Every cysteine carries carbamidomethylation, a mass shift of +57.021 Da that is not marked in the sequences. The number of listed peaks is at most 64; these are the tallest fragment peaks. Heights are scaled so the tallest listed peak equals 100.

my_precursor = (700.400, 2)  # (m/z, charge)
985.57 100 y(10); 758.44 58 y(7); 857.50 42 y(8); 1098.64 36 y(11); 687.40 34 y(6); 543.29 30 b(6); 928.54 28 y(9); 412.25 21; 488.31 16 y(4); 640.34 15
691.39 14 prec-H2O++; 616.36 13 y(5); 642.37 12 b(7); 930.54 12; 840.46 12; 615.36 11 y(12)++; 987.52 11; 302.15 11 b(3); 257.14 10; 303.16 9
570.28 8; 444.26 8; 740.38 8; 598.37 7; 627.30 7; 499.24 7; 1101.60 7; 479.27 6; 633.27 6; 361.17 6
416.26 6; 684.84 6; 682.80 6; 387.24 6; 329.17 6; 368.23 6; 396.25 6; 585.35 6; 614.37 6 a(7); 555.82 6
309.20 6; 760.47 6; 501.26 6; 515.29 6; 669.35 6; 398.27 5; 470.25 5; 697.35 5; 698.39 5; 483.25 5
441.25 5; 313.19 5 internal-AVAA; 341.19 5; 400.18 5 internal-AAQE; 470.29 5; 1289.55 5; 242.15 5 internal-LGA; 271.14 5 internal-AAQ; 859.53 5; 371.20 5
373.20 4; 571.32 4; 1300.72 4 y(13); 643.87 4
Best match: VAMLGAVAAQEVLK, secure, 99%
Modified residues: none
Chemical formula: C62H110N16O18S
Backbone bonds with an ion: 10 of 13
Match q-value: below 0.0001
From protein: Ubiquitin-like modifier-activating enzyme 7 (UBA7, P41226)
Species: Homo sapiens
Observed mass: 1398.785 Da
Peptide ends: one end was not made by the enzyme
Residues whose order the peaks leave open: E11-K14

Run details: The sample was taken from Homo sapiens. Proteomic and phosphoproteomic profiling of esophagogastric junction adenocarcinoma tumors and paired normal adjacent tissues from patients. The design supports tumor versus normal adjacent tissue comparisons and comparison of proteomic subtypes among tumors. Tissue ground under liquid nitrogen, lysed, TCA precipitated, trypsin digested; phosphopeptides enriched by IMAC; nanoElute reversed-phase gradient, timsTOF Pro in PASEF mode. Protease: trypsin.